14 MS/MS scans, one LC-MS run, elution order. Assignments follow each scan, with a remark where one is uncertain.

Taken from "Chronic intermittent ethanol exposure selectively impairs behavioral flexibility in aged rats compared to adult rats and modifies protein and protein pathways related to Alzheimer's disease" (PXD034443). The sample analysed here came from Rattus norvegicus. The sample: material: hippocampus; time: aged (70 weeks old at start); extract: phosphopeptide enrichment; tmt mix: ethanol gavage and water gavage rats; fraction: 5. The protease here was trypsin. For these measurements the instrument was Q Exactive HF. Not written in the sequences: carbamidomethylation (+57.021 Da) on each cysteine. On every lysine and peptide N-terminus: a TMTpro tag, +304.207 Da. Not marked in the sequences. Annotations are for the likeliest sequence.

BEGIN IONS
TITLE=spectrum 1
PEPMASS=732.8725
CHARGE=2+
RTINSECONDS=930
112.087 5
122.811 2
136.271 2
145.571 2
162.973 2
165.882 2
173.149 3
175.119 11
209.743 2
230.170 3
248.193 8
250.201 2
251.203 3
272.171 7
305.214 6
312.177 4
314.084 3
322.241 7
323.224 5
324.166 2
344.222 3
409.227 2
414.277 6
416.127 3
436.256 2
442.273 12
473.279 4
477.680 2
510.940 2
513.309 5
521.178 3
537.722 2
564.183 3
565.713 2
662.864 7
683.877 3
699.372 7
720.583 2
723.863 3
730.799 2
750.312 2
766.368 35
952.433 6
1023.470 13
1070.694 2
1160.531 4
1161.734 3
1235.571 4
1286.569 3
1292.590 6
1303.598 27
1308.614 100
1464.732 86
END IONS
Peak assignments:
- 175.119: y1
- 766.368: y7
- 952.433: y9
- 1023.470: y10
- 442.273: b1
- 513.309: b2
- 699.372: b4
- 414.277: a1
- 723.863: precursor-H2O 2+
- 1464.732: precursor
- 112.087: immonium R-NH3
- 305.214: intact tag
ID: HAADTQSSSTR
Probability: 90%

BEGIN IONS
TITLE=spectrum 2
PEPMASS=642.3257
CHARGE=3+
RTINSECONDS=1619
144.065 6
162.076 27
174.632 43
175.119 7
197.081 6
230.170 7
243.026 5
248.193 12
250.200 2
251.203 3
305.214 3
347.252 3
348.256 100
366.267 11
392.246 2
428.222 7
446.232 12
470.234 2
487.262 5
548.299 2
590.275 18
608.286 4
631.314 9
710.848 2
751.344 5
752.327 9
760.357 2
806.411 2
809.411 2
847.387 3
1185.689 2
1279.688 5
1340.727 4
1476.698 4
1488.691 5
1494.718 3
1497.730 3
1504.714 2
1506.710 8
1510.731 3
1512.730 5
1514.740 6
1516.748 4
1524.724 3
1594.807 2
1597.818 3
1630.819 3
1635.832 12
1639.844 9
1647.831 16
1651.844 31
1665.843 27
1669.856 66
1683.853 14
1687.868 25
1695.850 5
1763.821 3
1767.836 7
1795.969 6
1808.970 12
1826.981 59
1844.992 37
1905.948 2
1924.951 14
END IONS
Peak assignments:
- 175.119: y1
- 487.262: y4
- 631.314: y6
- 760.357: y7
- 847.387: y8
- 1279.688: y9
- 392.246: b1
- 470.234: y4-NH3
- 548.299: b3-H3PO4
- 1340.727: b8-H3PO4
- 710.848: b8-H2O 2+
- 1924.951: precursor
- 305.214: intact tag
ID: SSS[Phospho]KSEGSPSQR
Probability: 45%
Other candidates: SS[Phospho]SKSEGSPSQR, probability 45%
These differ only in where the modification sits.

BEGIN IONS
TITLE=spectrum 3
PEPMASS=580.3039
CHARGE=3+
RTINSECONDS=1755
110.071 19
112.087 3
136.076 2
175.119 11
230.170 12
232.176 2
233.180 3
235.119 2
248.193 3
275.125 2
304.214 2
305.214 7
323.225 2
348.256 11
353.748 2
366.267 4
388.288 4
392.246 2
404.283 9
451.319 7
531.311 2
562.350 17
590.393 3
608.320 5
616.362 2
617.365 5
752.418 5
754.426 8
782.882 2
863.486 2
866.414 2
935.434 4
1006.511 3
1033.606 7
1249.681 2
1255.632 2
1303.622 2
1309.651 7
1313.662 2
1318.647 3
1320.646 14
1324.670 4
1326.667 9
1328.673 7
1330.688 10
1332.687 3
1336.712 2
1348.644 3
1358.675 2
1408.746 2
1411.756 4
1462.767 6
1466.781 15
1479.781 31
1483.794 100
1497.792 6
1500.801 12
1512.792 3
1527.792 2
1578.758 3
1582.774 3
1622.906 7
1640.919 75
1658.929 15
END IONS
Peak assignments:
- 175.119: y1
- 304.214: y2 2+
- 353.748: y3 2+
- 392.246: b1
- 608.320: b3
- 866.414: b6
- 590.393: y2-NH3
- 1033.606: y7-H3PO4
- 1249.681: y9-H3PO4
- 935.434: b7-H3PO4
- 112.087: immonium R-NH3
- 305.214: intact tag
ID: SSESGNS[Phospho]VKR
Probability: 85%

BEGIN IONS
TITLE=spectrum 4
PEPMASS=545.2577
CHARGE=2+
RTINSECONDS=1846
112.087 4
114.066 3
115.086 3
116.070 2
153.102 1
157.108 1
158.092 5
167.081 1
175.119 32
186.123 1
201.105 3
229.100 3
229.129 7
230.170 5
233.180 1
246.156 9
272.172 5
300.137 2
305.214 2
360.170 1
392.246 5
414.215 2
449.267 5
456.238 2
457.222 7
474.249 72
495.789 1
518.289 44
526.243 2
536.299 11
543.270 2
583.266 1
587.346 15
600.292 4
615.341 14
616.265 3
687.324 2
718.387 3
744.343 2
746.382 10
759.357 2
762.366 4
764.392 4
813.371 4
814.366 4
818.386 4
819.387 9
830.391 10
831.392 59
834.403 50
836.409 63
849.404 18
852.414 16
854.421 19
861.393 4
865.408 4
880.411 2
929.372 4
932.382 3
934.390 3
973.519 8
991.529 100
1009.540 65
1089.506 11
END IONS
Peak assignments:
- 175.119: y1
- 246.156: y2
- 474.249: y4
- 392.246: b1
- 449.267: b2
- 616.265: b3
- 157.108: y1-H2O
- 158.092: y1-NH3
- 229.129: y2-NH3
- 360.170: y3-NH3
- 456.238: y4-H2O
- 457.222: y4-NH3
- 543.270: y5-H3PO4
- 600.292: y6-H3PO4
- 518.289: b3-H3PO4
- 615.341: b4-H3PO4
- 746.382: b5-H3PO4
- 1089.506: precursor
- 300.137: PMA internal
- 112.087: immonium R-NH3
- 305.214: intact tag
ID: SGS[Phospho]PMAR
Probability: 99%

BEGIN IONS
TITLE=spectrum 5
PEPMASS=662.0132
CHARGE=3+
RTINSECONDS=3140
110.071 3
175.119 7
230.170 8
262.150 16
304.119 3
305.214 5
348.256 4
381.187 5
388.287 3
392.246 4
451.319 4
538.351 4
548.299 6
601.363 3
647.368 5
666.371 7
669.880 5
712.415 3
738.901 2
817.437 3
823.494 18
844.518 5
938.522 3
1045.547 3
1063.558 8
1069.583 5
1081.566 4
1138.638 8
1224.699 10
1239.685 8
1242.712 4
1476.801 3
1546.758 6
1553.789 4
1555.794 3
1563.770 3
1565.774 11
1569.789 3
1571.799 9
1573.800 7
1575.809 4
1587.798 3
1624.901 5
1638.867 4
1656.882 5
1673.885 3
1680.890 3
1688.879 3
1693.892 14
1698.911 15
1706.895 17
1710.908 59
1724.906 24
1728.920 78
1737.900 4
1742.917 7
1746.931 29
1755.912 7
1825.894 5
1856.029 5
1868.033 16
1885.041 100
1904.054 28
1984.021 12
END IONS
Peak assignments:
- 175.119: y1
- 262.150: y2
- 823.494: y4
- 938.522: y5
- 1138.638: y7
- 1239.685: y8
- 669.880: y9 2+
- 392.246: b1
- 548.299: b3-H3PO4
- 647.368: b4-H3PO4
- 1063.558: b8-H3PO4
- 1624.901: b10-H3PO4
- 1984.021: precursor
- 305.214: intact tag
ID: SS[Phospho]SVTSIDKESR
Probability: 45%
Other candidates: SSS[Phospho]VTSIDKESR, probability 40%
These differ only in where the modification sits.

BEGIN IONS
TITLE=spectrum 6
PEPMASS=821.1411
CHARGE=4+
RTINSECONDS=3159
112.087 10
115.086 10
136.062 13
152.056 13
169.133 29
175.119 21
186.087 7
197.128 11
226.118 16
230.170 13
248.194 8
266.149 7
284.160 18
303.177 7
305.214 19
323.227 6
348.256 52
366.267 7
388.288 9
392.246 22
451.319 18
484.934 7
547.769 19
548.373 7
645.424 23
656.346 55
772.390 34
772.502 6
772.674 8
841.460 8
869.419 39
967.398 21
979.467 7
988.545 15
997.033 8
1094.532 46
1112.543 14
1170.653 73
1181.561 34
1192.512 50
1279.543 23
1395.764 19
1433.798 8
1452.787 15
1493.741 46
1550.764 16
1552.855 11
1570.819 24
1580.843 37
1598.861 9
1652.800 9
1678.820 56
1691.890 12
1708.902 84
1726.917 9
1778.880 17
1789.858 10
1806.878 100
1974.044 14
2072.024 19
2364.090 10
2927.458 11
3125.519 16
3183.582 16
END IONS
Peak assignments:
- 175.119: y1
- 303.177: y2
- 656.346: y5
- 967.398: y8
- 1192.512: y10
- 1279.543: y11
- 392.246: b1
- 988.545: b6
- 1493.741: b10
- 1550.764: b11
- 1678.820: b12
- 1806.878: b13
- 869.419: y8-H3PO4
- 1094.532: y10-H3PO4
- 547.769: y10-H3PO4 2+
- 1181.561: y11-H3PO4
- 1170.653: b8-H3PO4
- 1395.764: b10-H3PO4
- 1452.787: b11-H3PO4
- 1580.843: b12-H3PO4
- 1708.902: b13-H3PO4
- 1789.858: b13-NH3
- 2072.024: b16-H2O
- 1778.880: a13
- 169.133: PV-CO internal
- 186.087: QG internal
- 197.128: PV internal
- 226.118: PQ internal
- 266.149: PVS-H2O internal
- 284.160: PVS internal
- 112.087: immonium R-NH3
- 305.214: intact tag
ID: SPSQQRLS[Phospho]PQGQQPVSPQSGS[Phospho]PQQQR
Probability: 85%
Other candidates: SPS[Phospho]QQRLSPQGQQPVSPQSGS[Phospho]PQQQR, probability 5%; SPSQQRLS[Phospho]PQGQQPVSPQS[Phospho]GSPQQQR, probability 5%
These differ only in where the modification sits.

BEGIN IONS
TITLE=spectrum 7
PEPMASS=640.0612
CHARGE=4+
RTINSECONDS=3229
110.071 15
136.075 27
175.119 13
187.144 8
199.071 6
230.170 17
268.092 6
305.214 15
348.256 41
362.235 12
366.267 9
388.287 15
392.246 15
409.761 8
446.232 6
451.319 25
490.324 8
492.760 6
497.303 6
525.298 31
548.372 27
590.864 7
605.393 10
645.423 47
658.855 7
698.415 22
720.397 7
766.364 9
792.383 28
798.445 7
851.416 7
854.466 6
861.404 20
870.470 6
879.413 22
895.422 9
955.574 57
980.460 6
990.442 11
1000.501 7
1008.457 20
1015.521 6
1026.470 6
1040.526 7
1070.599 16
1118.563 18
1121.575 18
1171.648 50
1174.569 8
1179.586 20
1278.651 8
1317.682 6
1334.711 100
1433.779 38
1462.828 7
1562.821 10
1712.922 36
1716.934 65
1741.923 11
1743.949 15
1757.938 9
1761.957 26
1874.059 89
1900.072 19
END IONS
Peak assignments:
- 451.319: y1
- 605.393: y3
- 409.761: y5 2+
- 955.574: y6
- 1070.599: y7
- 1171.648: y8
- 1334.711: y9
- 1433.779: y10
- 1562.821: y11
- 362.235: b1
- 525.298: b2
- 1317.682: y9-NH3
- 658.855: y9-H2O 2+
- 1008.457: y15-NH3 2+
- 1026.470: b7-H3PO4
- 497.303: a2
- 110.071: immonium H
- 136.075: immonium Y
- 305.214: intact tag
ID: GYTS[Phospho]DSEVYTDHGRPGK
Probability: 45%
Other candidates: GYT[Phospho]SDSEVYTDHGRPGK, probability 30%; GYTSDS[Phospho]EVYTDHGRPGK, probability 25%
These differ only in where the modification sits.

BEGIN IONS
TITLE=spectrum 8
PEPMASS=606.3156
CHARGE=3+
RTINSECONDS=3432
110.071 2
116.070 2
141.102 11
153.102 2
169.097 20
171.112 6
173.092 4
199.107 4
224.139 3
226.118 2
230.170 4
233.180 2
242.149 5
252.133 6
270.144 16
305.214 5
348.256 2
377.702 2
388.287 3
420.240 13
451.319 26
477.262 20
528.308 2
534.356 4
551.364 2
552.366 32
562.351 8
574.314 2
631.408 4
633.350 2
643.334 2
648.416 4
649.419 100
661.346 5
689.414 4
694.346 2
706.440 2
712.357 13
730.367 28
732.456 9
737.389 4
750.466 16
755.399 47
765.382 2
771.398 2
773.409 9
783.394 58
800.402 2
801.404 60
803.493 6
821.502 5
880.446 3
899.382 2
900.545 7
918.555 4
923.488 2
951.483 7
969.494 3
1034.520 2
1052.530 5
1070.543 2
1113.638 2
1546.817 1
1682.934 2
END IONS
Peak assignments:
- 451.319: y1
- 552.366: y2
- 649.419: y3
- 750.466: y4
- 821.502: y5
- 918.555: y6
- 420.240: b1
- 477.262: b2
- 574.314: b3
- 661.346: b4
- 899.382: b6
- 534.356: y2-H2O
- 631.408: y3-H2O
- 732.456: y4-H2O
- 803.493: y5-H2O
- 900.545: y6-H2O
- 643.334: b4-H2O
- 730.367: b5-H3PO4
- 801.404: b6-H3PO4
- 969.494: b8-H3PO4
- 1070.543: b9-H3PO4
- 633.350: a4
- 141.102: AP-CO internal
- 169.097: AP internal
- 171.112: TP-CO internal
- 173.092: AT internal
- 199.107: TP internal
- 252.133: PAT-H2O internal
- 270.144: PAT internal
- 305.214: intact tag
ID: DGPSS[Phospho]APATPTK
Probability: 98%

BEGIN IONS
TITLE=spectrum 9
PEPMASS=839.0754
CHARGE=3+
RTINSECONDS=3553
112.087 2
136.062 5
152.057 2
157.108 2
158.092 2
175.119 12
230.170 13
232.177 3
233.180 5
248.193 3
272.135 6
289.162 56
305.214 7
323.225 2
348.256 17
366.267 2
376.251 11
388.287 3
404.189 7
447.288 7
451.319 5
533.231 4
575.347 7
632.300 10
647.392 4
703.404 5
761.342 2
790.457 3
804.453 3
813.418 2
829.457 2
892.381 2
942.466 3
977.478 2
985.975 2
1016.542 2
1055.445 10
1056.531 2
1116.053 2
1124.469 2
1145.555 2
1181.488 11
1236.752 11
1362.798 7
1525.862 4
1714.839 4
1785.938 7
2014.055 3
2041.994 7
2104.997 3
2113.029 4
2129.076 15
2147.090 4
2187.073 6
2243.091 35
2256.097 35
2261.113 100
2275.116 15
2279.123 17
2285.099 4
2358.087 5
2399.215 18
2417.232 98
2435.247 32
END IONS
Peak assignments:
- 175.119: y1
- 289.162: y2
- 404.189: y3
- 533.231: y4
- 632.300: y5
- 761.342: y6
- 892.381: y7
- 1055.445: y8
- 376.251: b1
- 447.288: b2
- 575.347: b3
- 703.404: b4
- 804.453: b5
- 1236.752: b6
- 647.392: b7 2+
- 942.466: b11 2+
- 157.108: y1-H2O
- 158.092: y1-NH3
- 272.135: y2-NH3
- 1124.469: y9-H3PO4
- 1181.488: y10-H3PO4
- 1714.839: y12-H3PO4
- 985.975: y14-H3PO4 2+
- 2041.994: y15-H3PO4
- 1362.798: b8-H3PO4
- 1525.862: b9-H3PO4
- 1785.938: b11-H3PO4
- 2014.055: b13-H3PO4
- 2129.076: b14-H3PO4
- 348.256: a1
- 112.087: immonium R-NH3
- 305.214: intact tag
ID: AAQQTKGS[Phospho]YMEVEDNR
Probability: 99%

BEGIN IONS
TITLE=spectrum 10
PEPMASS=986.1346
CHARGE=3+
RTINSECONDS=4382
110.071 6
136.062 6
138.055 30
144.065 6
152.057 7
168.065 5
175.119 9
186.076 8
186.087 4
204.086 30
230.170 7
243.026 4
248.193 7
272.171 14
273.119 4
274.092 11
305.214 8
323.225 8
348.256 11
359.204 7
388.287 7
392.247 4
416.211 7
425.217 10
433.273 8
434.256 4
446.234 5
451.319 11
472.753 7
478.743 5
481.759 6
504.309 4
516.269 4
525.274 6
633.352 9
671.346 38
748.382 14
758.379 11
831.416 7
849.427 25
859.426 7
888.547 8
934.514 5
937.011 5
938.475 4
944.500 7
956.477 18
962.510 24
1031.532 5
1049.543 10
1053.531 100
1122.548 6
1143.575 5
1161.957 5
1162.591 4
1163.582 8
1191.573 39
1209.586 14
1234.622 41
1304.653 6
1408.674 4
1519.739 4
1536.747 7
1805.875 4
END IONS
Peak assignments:
- 175.119: y1
- 272.171: y2
- 359.204: y3
- 446.234: y4
- 671.346: y6
- 758.379: y7
- 859.426: y8
- 956.477: y9
- 478.743: y9 2+
- 1053.531: y10
- 433.273: b1
- 504.309: b2
- 633.352: b3
- 748.382: b4
- 849.427: b5
- 962.510: b6
- 1049.543: b7
- 1163.582: b8
- 1234.622: b9
- 1408.674: b11
- 1536.747: b12
- 938.475: y9-H2O
- 1122.548: y11-H3PO4
- 1209.586: y12-H3PO4
- 831.416: b5-H2O
- 944.500: b6-H2O
- 1031.532: b7-H2O
- 1805.875: b15-H3PO4
- 934.514: a6
- 186.087: NA internal
- 273.119: SNA internal
- 416.211: TISN internal
- 305.214: intact tag
ID: QAEDTISNASSQLSS[Phospho]PPTSPQSSPR
Probability: 95%

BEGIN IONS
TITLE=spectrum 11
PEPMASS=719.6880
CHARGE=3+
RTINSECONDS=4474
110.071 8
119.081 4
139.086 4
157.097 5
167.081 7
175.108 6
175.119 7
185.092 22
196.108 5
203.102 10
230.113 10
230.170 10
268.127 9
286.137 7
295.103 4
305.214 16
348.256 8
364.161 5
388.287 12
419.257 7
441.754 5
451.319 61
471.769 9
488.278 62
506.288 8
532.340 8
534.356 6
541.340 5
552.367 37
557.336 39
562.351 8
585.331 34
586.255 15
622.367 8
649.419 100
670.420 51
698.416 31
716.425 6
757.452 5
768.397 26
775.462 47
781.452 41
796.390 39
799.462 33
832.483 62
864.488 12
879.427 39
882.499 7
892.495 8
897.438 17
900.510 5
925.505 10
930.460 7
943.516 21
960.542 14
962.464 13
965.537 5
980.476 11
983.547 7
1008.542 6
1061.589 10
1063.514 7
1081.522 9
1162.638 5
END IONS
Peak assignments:
- 451.319: y1
- 552.367: y2
- 649.419: y3
- 930.460: y6
- 419.257: b2
- 586.255: b3
- 796.390: b5
- 897.438: b6
- 534.356: y2-H2O
- 775.462: y5-H3PO4
- 832.483: y6-H3PO4
- 960.542: y7-H3PO4
- 1061.589: y8-H3PO4
- 1162.638: y9-H3PO4
- 488.278: b3-H3PO4
- 585.331: b4-H3PO4
- 698.416: b5-H3PO4
- 799.462: b6-H3PO4
- 879.427: b6-H2O
- 900.510: b7-H3PO4
- 980.476: b7-H2O
- 1081.522: b8-H2O
- 768.397: a5
- 175.108: TT-CO internal
- 185.092: TT-H2O internal
- 203.102: TT internal
- 230.113: TQ internal
- 305.214: intact tag
ID: GGS[Phospho]PLTTTQGGS[Phospho]PTK
Probability: 99%

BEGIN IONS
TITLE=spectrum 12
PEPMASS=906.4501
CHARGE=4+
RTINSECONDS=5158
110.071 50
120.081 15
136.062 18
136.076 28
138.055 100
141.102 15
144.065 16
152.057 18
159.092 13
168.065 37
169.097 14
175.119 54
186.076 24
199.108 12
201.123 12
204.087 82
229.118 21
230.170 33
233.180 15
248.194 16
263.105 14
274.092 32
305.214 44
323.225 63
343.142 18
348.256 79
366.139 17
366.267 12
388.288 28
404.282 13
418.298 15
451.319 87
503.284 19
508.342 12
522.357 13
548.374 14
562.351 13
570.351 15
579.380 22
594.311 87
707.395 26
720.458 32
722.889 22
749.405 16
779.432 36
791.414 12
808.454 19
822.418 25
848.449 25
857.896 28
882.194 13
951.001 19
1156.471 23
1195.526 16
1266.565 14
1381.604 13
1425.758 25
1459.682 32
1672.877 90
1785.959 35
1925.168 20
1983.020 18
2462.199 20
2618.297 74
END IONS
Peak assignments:
- 175.119: y1
- 594.311: y5
- 707.395: y6
- 822.418: y7
- 503.284: b3 2+
- 722.889: b8 2+
- 779.432: b9 2+
- 1672.877: b10
- 1785.959: b11
- 951.001: b12 2+
- 110.071: immonium H
- 305.214: intact tag
ID: KST[Phospho]PPSSAIDIDATGLDAEENDIPANHR
Probability: 70%
Other candidates: KS[Phospho]TPPSSAIDIDATGLDAEENDIPANHR, probability 20%
These differ only in where the modification sits.

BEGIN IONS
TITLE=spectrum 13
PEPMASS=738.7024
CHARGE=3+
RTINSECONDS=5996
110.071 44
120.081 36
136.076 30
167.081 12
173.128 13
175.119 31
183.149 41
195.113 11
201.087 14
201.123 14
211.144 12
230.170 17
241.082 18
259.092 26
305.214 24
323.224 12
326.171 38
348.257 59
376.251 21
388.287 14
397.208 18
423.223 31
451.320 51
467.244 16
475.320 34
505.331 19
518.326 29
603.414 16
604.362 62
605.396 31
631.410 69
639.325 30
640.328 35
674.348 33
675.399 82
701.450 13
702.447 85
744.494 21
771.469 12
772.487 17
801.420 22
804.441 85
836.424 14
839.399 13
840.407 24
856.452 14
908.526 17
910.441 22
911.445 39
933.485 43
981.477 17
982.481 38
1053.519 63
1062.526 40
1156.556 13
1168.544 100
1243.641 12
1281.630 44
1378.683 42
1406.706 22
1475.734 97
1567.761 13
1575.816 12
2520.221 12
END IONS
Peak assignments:
- 175.119: y1
- 674.348: y6
- 518.326: b3
- 631.410: b4
- 744.494: b5
- 856.452: y8-H3PO4
- 1156.556: y11-H3PO4
- 1243.641: b10-NH3
- 603.414: a4
- 305.214: intact tag
ID: GVGIISEGNET[Phospho]VEDIAAR
Probability: 80%
Other candidates: GVGIIS[Phospho]EGNETVEDIAAR, probability 10%
These differ only in where the modification sits.

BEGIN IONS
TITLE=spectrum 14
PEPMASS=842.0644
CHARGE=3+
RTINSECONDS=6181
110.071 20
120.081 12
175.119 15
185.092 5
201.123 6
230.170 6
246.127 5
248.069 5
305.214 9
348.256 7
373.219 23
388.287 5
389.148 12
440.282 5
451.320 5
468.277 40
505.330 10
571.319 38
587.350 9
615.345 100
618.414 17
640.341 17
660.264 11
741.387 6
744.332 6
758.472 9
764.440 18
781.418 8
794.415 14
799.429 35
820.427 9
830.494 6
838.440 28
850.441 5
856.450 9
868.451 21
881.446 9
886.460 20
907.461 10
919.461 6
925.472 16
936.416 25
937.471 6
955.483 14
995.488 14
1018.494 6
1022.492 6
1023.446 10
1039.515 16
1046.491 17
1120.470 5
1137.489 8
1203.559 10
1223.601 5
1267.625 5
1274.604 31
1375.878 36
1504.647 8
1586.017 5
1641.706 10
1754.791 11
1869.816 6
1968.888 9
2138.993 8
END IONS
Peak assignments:
- 175.119: y1
- 373.219: y3
- 571.319: y5
- 936.416: y8
- 1023.446: y9
- 1137.489: y10
- 468.277: b1
- 615.345: b2
- 799.429: b4
- 886.460: b5
- 1046.491: b6
- 1274.604: b8
- 640.341: y6-H3PO4
- 741.387: y7-H3PO4
- 838.440: y8-H3PO4
- 925.472: y9-H3PO4
- 1039.515: y10-H3PO4
- 1120.470: y10-NH3
- 1267.625: y12-H3PO4
- 781.418: b4-H2O
- 868.451: b5-H2O
- 440.282: a1
- 587.350: a2
- 1018.494: a6
- 185.092: PS internal
- 248.069: SC internal
- 389.148: CLD internal
- 660.264: PSSCLD internal
- 120.081: immonium F
- 305.214: intact tag
ID: YFPSSCLDLNSPTS[Phospho]PTPTR
Probability: 98%